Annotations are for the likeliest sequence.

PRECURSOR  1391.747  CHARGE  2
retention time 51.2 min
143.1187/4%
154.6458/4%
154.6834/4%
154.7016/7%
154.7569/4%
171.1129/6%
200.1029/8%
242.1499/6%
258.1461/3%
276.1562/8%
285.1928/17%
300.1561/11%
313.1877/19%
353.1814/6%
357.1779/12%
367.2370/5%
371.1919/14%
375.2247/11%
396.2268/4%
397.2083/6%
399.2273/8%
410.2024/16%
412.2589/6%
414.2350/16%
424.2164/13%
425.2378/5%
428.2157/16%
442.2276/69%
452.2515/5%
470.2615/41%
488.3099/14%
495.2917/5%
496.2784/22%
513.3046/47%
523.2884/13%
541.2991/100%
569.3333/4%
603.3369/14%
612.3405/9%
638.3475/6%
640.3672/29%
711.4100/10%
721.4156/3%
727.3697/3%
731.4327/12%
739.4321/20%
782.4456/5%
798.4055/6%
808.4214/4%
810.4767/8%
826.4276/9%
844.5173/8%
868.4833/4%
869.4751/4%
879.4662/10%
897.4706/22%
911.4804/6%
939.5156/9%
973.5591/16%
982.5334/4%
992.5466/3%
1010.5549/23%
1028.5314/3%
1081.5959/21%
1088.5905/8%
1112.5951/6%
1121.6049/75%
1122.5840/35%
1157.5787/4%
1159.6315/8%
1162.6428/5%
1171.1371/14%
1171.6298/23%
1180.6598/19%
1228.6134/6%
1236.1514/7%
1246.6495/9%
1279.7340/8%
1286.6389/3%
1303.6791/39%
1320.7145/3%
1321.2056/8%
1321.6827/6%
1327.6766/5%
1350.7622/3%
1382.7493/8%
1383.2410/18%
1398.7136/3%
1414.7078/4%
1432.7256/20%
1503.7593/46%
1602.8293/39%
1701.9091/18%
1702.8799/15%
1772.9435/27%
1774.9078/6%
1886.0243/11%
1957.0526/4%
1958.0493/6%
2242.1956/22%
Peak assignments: 276.1562 -> y2 +EK, 375.2247 -> y3 +V, 488.3099 -> y4 +L, 603.3369 -> y5 +D, 731.4327 -> y6 +K, 844.5173 -> y7 +L, 973.5591 -> y8 +E, 1088.5905 -> y9 +D, 1159.6315 -> y10 +A, 1246.6495 -> y11 +S, 1303.6791 -> y12 +G, 1432.7256 -> y13 +E, 1503.7593 -> y14 +A, 1602.8293 -> y15 +V, 1701.9091 -> y16 +V, 1772.9435 -> y17 +A, 1886.0243 -> y18 +I, 1957.0526 -> y19 +A, 2242.1956 -> y22 +PTS, 1121.6049 -> y22++, 1171.1371 -> y23++ +V, 1320.7145 -> y26++ +GLE, 200.1029 -> b3 +AAG, 313.1877 -> b4 +L, 442.2276 -> b5 +E, 541.2991 -> b6 +V, 638.3475 -> b7 +P, 826.4276 -> b9 +TS, 897.4706 -> b10 +A, 1010.5549 -> b11 +I, 1081.5959 -> b12 +A, 1180.6598 -> b13 +V, 1279.7340 -> b14 +V, 1350.7622 -> b15 +A, 258.1461 -> y2-H2O, 1286.6389 -> y12-NH3, 1414.7078 -> y13-H2O, 1112.5951 -> y22-H2O++, 424.2164 -> b5-H2O, 523.2884 -> b6-H2O, 808.4214 -> b9-H2O, 879.4662 -> b10-H2O, 992.5466 -> b11-H2O, 1162.6428 -> b13-H2O, 285.1928 -> a4, 414.2350 -> a5, 513.3046 -> a6, 869.4751 -> a10, 1382.7493 -> prec-H2O++, 1383.2410 -> prec-NH3++, 143.1187 -> int(GL-CO), 171.1129 -> int(GL), 242.1499 -> int(AGL), 300.1561 -> int(GLE), 357.1779 -> int(PTSA), 371.1919 -> int(AGLE), 399.2273 -> int(GLEV), 470.2615 -> int(PTSAI), 1171.6298 -> y23++ iso1, 1321.2056 -> y26++ iso1, 1958.0493 -> y19 iso1
Best match: AAGLEVPTSAIAVVAEGSADELKDLVEK
Conf.: almost certain, 99%
Could also be: none
Modified residues: none
Elemental formula: C121H204N30O44
Cleavages seen: 24 of 27
Source protein: Large ribosomal subunit protein eL8 (rpl7ae, P62426)
Species: Methanococcus maripaludis
Residues the ladder does not order: T8-S9, E27-K28

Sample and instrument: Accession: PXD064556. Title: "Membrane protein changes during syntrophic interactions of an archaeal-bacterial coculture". Species in the dataset: Nitratidesulfovibrio vulgaris str. Hildenborough and Methanococcus maripaludis S2. Experimental condition: treatment: monoculture; material: whole cells; medium: CCMA medium, anaerobic, 37 °C; time: stationary phase. Proteolytic enzyme: trypsin. How were the spectra acquired? On Orbitrap Exploris 480, using HCD.